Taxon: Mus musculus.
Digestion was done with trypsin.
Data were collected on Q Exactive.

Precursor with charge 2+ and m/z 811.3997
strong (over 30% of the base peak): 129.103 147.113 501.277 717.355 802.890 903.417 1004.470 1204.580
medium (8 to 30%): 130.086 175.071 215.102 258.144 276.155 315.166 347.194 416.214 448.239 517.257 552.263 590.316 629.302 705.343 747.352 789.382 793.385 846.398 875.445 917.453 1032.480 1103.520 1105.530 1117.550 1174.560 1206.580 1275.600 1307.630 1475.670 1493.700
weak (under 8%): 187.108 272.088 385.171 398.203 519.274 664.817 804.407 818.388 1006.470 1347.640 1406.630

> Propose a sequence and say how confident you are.
KGETTTEAVDAATAEK (99%)

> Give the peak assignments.
147.113 y1; 276.155 y2; 347.194 y3; 448.239 y4; 519.274 y5; 590.316 y6; 705.343 y7; 804.407 y8; 875.445 y9; 1105.530 y11; 1206.580 y12; 1307.630 y13; 1493.700 y15; 315.166 b3; 416.214 b4; 517.257 b5; 747.352 b7; 818.388 b8; 917.453 b9; 1032.480 b10; 1103.520 b11; 552.263 b11^2; 1174.560 b12; 1275.600 b13; 1475.670 b15; 129.103 y1-H2O; 130.086 y1-NH3; 258.144 y2-H2O; 398.203 b4-H2O; 629.302 b13-H2O^2; 664.817 b14-H2O^2; 802.890 precursor-NH3^2; 187.108 int(VD-CO); 215.102 int(VD)

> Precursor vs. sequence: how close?
The deviation from the calculated m/z of 811.3994 is +0.4 ppm.

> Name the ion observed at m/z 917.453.
The annotation at m/z 917.453 is b9, which stands for the first 9 residues (KGETTTEAV), charge 1+.

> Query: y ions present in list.
y1, y2, y3, y4, y5, y6, y7, y8, y9, y11, y12, y13 and y15.

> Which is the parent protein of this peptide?
Immunoglobulin G-binding protein G (spg, P06654, Streptococcus sp.), residues 239 to 254.